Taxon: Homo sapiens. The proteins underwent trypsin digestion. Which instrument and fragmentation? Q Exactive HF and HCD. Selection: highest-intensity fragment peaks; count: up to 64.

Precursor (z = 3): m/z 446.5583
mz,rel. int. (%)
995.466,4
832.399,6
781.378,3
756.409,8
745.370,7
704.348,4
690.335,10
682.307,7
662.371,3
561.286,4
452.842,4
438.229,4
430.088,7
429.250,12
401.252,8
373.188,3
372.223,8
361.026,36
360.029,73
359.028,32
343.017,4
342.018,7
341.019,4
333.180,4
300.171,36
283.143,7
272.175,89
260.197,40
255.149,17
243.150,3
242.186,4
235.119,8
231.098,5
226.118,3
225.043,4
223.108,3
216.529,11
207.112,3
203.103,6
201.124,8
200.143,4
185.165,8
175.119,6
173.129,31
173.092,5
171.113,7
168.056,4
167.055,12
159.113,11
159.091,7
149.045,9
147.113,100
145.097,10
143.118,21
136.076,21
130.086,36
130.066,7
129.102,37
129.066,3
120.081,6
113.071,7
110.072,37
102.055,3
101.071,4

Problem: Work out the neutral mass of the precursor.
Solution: Evaluating 3 × (m/z − 1.00728) gives 1336.653 Da.

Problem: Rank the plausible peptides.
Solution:
  AVTAYSPEDEKK (99%)

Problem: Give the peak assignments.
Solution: E immonium at 102.055 | y1-H2O at 129.102 | y1-NH3 at 130.086 | Y immonium at 136.076 | a2 at 143.118 | y1 at 147.113 | b2 at 171.113 | y6^2 at 373.188 | b7 at 690.335 | y6 at 745.370 | y7 at 832.399 | y8 at 995.466

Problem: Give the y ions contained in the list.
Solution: y1, y6, y7 and y8.

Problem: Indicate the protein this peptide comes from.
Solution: Uncharacterized protein KIAA0513 (KIAA0513, O60268), residues 274 to 285.

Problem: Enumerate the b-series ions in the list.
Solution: b2 and b7.